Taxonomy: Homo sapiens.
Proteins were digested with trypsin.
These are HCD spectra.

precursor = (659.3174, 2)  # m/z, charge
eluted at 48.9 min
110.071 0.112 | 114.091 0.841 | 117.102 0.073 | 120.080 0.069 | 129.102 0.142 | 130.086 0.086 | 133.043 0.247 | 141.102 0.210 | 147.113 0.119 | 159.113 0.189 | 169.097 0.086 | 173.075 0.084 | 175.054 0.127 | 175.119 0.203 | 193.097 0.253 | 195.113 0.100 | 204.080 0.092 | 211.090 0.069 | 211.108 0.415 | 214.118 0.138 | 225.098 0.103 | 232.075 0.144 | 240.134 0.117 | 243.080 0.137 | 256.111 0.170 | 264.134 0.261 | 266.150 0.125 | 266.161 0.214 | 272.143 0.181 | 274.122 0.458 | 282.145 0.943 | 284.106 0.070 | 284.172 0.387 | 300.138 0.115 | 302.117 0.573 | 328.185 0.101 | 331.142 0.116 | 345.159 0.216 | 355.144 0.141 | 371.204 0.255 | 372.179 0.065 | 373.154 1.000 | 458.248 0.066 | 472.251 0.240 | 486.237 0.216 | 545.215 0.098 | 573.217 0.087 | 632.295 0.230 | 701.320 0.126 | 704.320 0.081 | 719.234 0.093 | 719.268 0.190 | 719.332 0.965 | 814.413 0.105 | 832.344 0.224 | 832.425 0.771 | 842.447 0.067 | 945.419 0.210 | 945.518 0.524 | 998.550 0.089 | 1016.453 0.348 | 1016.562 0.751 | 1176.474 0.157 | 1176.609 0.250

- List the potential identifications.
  {"[Acetyl]-VC[Carbamidomethyl]ALLSC[Carbamidomethyl]TSHK": "99%"}

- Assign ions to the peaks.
  147.113 y1; 284.172 y2; 371.204 y3; 472.251 y4; 302.117 b2; 373.154 b3; 486.237 b4; 129.102 y1-H2O; 130.086 y1-NH3; 266.161 y2-H2O; 284.106 b2-H2O; 355.144 b3-H2O; 1016.453 b9-H2O; 114.091 a1; 274.122 a2; 345.159 a3; 110.071 immonium H; 133.043 immonium C(cam)

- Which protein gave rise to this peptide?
  Aldo-keto reductase family 1 member B1 (AKR1B1, P15121), residues 298 to 308.

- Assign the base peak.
  m/z 373.154 is b3: the first 3 residues (VCA), charge 1+.

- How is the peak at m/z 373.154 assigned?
  The identity of the m/z 373.154 peak is b3: the first 3 residues (VCA), charge 1+.

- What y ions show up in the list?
  y1, y2, y3 and y4.